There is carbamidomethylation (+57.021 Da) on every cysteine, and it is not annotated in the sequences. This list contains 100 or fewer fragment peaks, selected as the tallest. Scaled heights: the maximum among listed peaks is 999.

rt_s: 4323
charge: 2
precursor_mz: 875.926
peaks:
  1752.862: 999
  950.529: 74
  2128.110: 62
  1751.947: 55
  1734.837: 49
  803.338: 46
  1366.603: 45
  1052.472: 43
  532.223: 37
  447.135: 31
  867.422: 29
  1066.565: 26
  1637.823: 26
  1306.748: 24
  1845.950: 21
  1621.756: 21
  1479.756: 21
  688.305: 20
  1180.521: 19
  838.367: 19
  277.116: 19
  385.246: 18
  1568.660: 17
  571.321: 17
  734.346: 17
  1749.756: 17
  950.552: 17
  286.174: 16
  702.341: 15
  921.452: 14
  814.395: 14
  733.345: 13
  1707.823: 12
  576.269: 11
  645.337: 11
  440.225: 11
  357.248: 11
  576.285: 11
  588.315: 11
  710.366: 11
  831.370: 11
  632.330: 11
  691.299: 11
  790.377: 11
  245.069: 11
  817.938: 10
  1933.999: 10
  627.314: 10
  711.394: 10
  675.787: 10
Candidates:
1) TAIVWQDVFDYHEK 90%
Modified residues: none
Chemical formula: C82H115N19O24
Calculated monoisotopic mass: 1749.8362 Da
Explained intensity: 13%
Bonds covered: 8 of 13
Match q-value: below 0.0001
Precursor neutral mass: 1749.837 Da
Stretches of unproven order: T1-I3, Y11-K14
Peak annotations: y10 = 1366.603; y8 = 1052.472; p-NH3^2 = 867.422; y9 = 1180.521; y6 = 838.367; b4 = 385.246; b5 = 571.321; b3 = 286.174; b7 = 814.395; y11^2 = 733.345; a4 = 357.248; y4 = 576.285; y5 = 691.299

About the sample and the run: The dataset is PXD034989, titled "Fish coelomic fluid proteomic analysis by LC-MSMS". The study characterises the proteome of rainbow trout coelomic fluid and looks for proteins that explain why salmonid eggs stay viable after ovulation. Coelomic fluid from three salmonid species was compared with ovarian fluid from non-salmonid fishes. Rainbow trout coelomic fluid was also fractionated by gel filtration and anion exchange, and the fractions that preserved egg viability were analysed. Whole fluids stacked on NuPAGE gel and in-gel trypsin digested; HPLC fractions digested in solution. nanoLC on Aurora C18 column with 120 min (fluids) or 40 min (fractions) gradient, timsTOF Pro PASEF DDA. Proteolysis was carried out with trypsin. Instrument = timsTOF Pro.